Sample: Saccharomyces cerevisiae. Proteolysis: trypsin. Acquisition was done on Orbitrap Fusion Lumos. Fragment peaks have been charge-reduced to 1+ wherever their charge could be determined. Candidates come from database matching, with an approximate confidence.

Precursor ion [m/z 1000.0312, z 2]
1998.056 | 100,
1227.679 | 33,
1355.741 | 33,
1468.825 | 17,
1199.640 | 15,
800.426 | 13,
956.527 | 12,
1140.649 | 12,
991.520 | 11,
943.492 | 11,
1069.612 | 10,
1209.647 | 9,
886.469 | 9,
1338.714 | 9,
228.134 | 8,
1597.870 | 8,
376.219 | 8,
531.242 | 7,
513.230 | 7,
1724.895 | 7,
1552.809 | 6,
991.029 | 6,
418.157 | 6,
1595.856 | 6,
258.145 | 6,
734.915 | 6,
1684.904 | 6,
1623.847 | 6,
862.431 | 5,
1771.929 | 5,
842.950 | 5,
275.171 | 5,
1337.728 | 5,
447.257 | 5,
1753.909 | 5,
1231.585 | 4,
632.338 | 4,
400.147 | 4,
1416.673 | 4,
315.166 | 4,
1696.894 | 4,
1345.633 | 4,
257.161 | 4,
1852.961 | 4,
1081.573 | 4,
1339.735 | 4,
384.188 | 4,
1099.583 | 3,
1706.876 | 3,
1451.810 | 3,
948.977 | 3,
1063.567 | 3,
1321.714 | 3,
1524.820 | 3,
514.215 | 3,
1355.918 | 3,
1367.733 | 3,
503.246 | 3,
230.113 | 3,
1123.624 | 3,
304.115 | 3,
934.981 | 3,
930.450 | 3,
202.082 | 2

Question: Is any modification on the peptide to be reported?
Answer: None.

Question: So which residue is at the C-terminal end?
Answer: Lysine, K.

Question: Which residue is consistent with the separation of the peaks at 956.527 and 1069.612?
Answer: A difference of 113.085 is observed; it matches leucine or isoleucine (L/I), residue mass 113.084.

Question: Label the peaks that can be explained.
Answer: {"202.082": "internal-NS", "228.134": "b2", "230.113": "internal-TQ", "257.161": "y2-H2O", "258.145": "y2-NH3", "275.171": "y2", "304.115": "internal-SSE", "315.166": "b3", "376.219": "y3", "384.188": "b4-H2O", "418.157": "internal-NSSE", "447.257": "y4", "503.246": "a5", "513.230": "b5-H2O", "514.215": "b5-NH3", "531.242": "b5", "632.338": "y6", "734.915": "y14++", "800.426": "y8", "842.950": "y16++", "886.469": "y17++", "930.450": "b9", "934.981": "y18-NH3++", "943.492": "y18++", "956.527": "y9", "991.029": "precursor-H2O++", "991.520": "precursor-NH3++", "1069.612": "y10", "1123.624": "y11-NH3", "1140.649": "y11", "1199.640": "b11", "1227.679": "y12", "1337.728": "y13-H2O", "1338.714": "y13-NH3", "1339.735": "a13", "1355.741": "y13", "1367.733": "b13", "1451.810": "y14-NH3", "1468.825": "y14", "1524.820": "a15", "1552.809": "b15", "1595.856": "a16", "1597.870": "y15", "1623.847": "b16", "1684.904": "y16", "1696.894": "a17", "1706.876": "b17-H2O", "1724.895": "b17", "1753.909": "y17-H2O", "1771.929": "y17", "1852.961": "b18"}

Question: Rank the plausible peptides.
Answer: INSSEIQSAIRPAGQATQK 99%

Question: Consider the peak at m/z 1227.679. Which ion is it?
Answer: The peak at m/z 1227.679 belongs to y12, i.e. the last 12 residues (SAIRPAGQATQK), charge 1+.

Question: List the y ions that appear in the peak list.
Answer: y2, y3, y4, y6, y8, y9, y10, y11, y12, y13, y14, y15, y16, y17 and y18.

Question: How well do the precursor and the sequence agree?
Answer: The calculated m/z is 1000.0320, so the error is -0.8 ppm.

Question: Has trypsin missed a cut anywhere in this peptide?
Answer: Missed cleavages: none.